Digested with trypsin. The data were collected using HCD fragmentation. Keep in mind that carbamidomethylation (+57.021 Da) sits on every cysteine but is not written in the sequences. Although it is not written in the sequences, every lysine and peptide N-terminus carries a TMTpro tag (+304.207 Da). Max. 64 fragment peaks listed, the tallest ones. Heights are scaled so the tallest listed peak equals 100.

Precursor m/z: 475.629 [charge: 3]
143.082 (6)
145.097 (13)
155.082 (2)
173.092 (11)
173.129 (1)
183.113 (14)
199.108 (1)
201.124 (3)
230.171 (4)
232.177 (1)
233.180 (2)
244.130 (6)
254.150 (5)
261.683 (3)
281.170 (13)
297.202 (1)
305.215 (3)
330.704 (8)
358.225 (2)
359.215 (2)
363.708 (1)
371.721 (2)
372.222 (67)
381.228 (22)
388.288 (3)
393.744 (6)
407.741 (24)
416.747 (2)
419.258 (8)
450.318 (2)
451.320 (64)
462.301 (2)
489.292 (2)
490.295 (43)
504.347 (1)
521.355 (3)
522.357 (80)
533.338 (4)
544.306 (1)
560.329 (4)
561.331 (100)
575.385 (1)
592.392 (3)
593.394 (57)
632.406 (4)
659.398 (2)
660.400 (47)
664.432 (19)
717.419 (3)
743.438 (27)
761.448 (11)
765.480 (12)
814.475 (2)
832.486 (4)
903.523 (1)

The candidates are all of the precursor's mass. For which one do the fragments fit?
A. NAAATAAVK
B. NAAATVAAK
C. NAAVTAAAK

Answer: C (NAAVTAAAK).

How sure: near certain
Assigned peaks: 561.33 is b3; 522.36 is y2; 451.32 is y1; 593.39 is y3; 660.40 is b4; 490.30 is b2; 743.44 is b5-H2O; 664.43 is y4; 183.11 is internal VT-H2O; 145.10 is internal TA-CO; 765.48 is y5; 761.45 is b5; 173.09 is internal TA; 419.26 is b1; 143.08 is internal AA; 244.13 is internal TAA; 832.49 is b6; 533.34 is a3; 632.41 is a4; 305.22 is cleaved tag; 201.12 is internal VT; 261.68 is y2++; 462.30 is a2; 155.08 is internal TA-H2O; 814.48 is b6-H2O; 297.20 is y3++; 575.39 is y3-H2O; 544.31 is b3-NH3; 903.52 is b7; 504.35 is y2-H2O; 173.13 is internal VT-CO